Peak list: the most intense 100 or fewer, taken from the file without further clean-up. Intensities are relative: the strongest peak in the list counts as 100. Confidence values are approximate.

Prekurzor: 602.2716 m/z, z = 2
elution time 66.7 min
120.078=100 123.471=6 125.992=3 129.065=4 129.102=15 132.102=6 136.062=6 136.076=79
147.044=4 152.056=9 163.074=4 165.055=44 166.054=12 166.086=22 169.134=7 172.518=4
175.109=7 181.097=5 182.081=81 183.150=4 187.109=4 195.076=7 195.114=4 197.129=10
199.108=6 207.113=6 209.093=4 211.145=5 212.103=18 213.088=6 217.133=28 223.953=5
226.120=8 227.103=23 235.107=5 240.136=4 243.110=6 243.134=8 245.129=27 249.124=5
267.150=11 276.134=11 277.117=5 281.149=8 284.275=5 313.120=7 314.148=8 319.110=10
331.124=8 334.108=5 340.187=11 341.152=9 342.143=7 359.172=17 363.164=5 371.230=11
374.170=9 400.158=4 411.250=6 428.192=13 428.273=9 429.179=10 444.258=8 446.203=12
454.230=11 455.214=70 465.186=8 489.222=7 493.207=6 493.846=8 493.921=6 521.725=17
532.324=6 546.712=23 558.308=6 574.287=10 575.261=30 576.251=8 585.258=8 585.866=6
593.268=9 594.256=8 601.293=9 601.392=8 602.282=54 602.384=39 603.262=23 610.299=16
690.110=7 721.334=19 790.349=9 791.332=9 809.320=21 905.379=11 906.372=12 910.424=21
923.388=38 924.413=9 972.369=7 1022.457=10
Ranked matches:
1. NPFSFQSDVY (99%)
Formula: C56H74N12O18
Calculated monoisotopic mass: 1202.5244 Da
Precursor mass error: +3.5 ppm
Bonds covered: 7 of 9
Stretches of unproven order: N1-P2, S7-D8
Ion assignments: Imm-F (120.08), y1 (182.08), Imm-Y (136.08), b8 (923.39), b5-H2O (575.26), internal PF-CO (217.13), internal PF (245.13), b6 (721.33), b2 (212.10), b3 (359.17), b4-H2O (428.19), b4 (446.20), b8-H2O (905.38), internal FQ (276.13), b9 (1022.46), b4-NH3 (429.18), b5 (593.27), b7-H2O (790.35), b7-NH3 (791.33), internal QSD (331.12), y2 (281.15), b5-NH3 (576.25), b2-NH3 (195.08), b3-NH3 (342.14), internal FS-CO (207.11), internal SFQ (363.16), internal FS (235.11)

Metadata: Sampled organism(s): Homo sapiens. Conditions of this sample: strain: C1R.B*35:01; material: B-lymphoblastoid cells; genotype: transfected with HLA-B*35:01; treatment: uninfected; extract: HLA class I peptides immunopurified with W6/32 antibody; fraction: pool 4. Keep in mind that nobody digested this sample with a protease before measuring it. The spectra were recorded on Q Exactive.